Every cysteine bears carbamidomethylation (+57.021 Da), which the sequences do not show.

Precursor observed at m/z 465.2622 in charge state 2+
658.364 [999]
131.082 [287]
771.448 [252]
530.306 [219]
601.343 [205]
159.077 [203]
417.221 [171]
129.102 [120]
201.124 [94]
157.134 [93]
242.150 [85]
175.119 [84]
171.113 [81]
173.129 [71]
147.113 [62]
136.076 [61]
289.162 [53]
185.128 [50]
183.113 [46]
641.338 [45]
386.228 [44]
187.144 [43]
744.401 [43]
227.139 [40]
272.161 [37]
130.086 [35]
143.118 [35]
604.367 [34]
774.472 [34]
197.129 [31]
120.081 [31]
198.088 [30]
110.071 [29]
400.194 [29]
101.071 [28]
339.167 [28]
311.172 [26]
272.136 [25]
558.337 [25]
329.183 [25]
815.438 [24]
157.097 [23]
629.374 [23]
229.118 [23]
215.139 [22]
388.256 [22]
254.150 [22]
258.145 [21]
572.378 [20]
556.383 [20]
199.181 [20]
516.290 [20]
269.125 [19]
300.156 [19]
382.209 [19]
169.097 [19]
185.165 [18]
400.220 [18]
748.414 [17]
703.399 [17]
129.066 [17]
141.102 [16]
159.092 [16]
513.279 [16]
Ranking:
1. GTLGALQNR 99%
Mods: none | Calculated mass: 928.5090 Da | Precursor mass error: +0.9 ppm | Bonds covered: 7 of 8 | Measured neutral mass: 928.510 Da | Order not fixed by the main ion series: G1-T2
What each peak is:
  658.364 y_6
  131.082 a_2
  771.448 y_7
  530.306 y_4
  601.343 y_5
  159.077 b_2
  417.221 y_3
  157.134 internal-AL-CO
  242.150 internal-LQ
  175.119 y_1
  171.113 internal-LG
  289.162 y_2
  185.128 internal-AL
  641.338 y_6-NH3
  386.228 y_7++
  187.144 internal-TL-CO
  272.161 b_3
  143.118 internal-LG-CO
  197.129 internal-TL-H2O
  400.194 y_3-NH3
  101.071 Imm-Q
  311.172 b_4-H2O
  272.136 y_2-NH3
  329.183 b_4
  215.139 internal-TL
  254.150 b_3-H2O
  382.209 b_5-H2O
  400.220 b_5
  129.066 internal-GA
  513.279 y_4-NH3

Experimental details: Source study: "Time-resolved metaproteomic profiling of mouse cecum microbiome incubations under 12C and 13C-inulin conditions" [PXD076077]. Enzymatic digestion was performed using trypsin. The spectra come from Orbitrap Fusion, and fragmentation was by HCD.